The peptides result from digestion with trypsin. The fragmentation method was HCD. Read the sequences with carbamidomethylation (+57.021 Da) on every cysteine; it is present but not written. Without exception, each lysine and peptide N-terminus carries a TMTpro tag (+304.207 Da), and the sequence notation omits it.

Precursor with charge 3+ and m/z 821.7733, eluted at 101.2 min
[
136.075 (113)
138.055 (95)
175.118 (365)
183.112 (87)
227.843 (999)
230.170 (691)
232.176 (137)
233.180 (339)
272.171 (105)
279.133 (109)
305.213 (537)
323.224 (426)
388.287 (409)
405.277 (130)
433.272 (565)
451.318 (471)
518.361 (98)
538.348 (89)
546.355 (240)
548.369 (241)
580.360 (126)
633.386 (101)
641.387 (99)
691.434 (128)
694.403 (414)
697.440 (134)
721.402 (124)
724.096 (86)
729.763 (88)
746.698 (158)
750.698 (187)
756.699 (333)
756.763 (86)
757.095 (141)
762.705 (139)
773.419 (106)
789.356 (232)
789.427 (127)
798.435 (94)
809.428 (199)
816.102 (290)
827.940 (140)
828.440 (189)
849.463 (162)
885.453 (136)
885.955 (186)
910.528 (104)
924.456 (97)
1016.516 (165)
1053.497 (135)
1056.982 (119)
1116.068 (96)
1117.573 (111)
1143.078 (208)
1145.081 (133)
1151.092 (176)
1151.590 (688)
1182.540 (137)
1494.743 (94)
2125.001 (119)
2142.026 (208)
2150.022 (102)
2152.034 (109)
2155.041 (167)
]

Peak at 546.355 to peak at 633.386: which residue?
Peak-to-peak difference 87.031; matches serine (S), residue mass 87.032.

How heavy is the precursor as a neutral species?
From (m/z − 1.00728) × 3 we get 2462.298 Da.

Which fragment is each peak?
305.213 intact tag; 405.277 a1; 433.272 b1; 451.318 y1; 518.361 a2; 546.355 b2; 580.360 y2; 633.386 b3; 641.387 b6^2+; 694.403 y3; 809.428 y4; 816.102 prec-17^3+; 827.940 b9^2+; 828.440 b9^2+ isotope; 849.463 b5; 885.453 b10^2+; 885.955 b10^2+ isotope; 924.456 y5; 1053.497 y6; 1182.540 y7

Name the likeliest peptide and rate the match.
QISSEKEEDDNEK
Estimated probability: 99%

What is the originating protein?
Protein CDV3 homolog (CDV3, Q9UKY7), residues 104 to 116.

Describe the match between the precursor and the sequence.
The m/z should be 821.7725 in theory, so the error is +0.9 ppm.